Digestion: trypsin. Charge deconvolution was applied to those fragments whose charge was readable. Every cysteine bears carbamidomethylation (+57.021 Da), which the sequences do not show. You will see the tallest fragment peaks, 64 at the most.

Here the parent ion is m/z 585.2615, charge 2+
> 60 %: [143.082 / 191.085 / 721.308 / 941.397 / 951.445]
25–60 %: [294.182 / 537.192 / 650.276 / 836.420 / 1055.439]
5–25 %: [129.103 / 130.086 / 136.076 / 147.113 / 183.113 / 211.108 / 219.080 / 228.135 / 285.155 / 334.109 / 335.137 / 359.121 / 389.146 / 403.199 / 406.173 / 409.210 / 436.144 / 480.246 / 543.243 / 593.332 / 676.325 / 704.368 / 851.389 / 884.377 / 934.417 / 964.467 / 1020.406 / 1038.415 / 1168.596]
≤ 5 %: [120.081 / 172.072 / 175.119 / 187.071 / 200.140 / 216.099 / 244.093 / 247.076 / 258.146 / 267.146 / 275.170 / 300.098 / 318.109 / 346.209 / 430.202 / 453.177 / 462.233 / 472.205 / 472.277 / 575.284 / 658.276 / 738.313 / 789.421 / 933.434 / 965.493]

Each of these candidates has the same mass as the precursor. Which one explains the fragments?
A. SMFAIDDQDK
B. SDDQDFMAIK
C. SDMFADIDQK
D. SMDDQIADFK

Answer D: SMDDQIADFK. Totals of matched b and y ions: 3 for A, 1 for B, 4 for C and 9 for D.

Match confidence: 99%
Peaks accounted for:
  120.081 imm F
  129.103 y1-H2O
  130.086 y1-NH3
  147.113 y1
  191.085 a2
  219.080 b2
  294.182 y2
  334.109 b3
  359.121 internal DDQ
  409.210 y3
  462.233 y4-H2O
  472.205 internal DDQI
  480.246 y4
  593.332 y5
  704.368 y6-NH3
  836.420 y7
  933.434 y8-H2O
  934.417 y8-NH3
  951.445 y8